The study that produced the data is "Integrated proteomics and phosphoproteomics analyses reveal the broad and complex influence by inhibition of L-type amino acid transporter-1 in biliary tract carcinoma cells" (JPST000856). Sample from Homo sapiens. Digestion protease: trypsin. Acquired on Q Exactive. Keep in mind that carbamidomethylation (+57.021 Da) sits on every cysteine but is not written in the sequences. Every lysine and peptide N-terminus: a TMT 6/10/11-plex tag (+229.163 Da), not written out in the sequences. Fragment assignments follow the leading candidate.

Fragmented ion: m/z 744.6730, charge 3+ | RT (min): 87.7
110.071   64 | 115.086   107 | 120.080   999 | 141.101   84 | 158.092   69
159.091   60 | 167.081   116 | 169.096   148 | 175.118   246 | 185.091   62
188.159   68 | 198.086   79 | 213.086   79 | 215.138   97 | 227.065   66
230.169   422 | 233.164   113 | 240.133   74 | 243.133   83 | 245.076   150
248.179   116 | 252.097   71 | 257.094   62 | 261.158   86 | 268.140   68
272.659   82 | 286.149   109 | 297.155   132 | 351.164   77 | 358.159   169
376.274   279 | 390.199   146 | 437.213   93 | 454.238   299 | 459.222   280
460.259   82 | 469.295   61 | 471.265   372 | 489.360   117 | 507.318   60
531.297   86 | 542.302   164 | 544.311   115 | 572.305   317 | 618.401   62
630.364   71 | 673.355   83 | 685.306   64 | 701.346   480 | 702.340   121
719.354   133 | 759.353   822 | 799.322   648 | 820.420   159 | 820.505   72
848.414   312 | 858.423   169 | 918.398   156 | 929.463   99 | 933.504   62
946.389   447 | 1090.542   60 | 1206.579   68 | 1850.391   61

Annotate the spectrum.
y1 +R	175.118
y4 +PAQ	471.265
y5 +A	542.302
y7 +GC	759.353
y8 +V	858.423
y9 +A	929.463
b1 +C	390.199
b4 +S(+79.97)LE	799.322
b5 +F	946.389
y1-17	158.092
y2-17	286.149
y4-17	454.238
y6-17	685.306
b2-98	459.222
b3-98	572.305
b4-98	701.346
b5-98	848.414
b7-98	1090.542
a5	918.398
int. AP-28	141.101
int. AP	169.096
int. LE-28	215.138
int. ED-18	227.065
int. FL-28	233.164
int. APA	240.133
int. LE	243.133
int. ED	245.076
int. FL	261.158
int. PAQ	297.155
int. LED	358.159
immonium F	120.080
tag ion	230.169

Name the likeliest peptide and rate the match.
CS(+79.97)LEFLEDAVGCAPAQR, firm, 99%

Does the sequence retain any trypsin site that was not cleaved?
None were missed.

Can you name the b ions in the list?
b1, b4 and b5.